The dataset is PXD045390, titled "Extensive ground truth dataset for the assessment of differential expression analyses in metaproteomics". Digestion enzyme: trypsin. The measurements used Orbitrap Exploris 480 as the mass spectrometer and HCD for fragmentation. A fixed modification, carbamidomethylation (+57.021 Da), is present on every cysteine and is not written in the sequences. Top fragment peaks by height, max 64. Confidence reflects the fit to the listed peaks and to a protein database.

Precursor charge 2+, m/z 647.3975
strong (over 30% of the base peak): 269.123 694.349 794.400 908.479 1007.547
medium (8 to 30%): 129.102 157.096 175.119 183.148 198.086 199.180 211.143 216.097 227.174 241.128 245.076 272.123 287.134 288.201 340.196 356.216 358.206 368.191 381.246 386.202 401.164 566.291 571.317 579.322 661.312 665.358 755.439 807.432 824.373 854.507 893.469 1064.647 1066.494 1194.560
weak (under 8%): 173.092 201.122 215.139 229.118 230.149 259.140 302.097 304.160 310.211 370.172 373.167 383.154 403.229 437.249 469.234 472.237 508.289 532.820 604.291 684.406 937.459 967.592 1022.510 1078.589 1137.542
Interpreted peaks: 175.119 y1; 230.149 b2; 288.201 y2; 386.202 y3-NH3; 403.229 y3; 532.820 y10^2; 571.317 y5; 684.406 y6; 755.439 y7; 854.507 y8; 967.592 y9; 1064.647 y10
Putative peptide: TKPIVAIPADIR
Estimated confidence: high
Modified residues: none
Chemical formula: C59H104N16O16
Error: -0.9 ppm
Cleavages seen: 9 of 11
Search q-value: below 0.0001
Observed mass: 1292.780 Da
Probable co-eluting peptide: VGDEVEVYVER, charge 2, m/z 647.32; its peaks: 157.096 b2; 272.123 b3; 304.160 y2; 401.164 b4; 566.291 y4; 665.358 y5; 794.400 y6; 893.469 y7; 1022.510 y8; 1137.542 y9; 1194.560 y10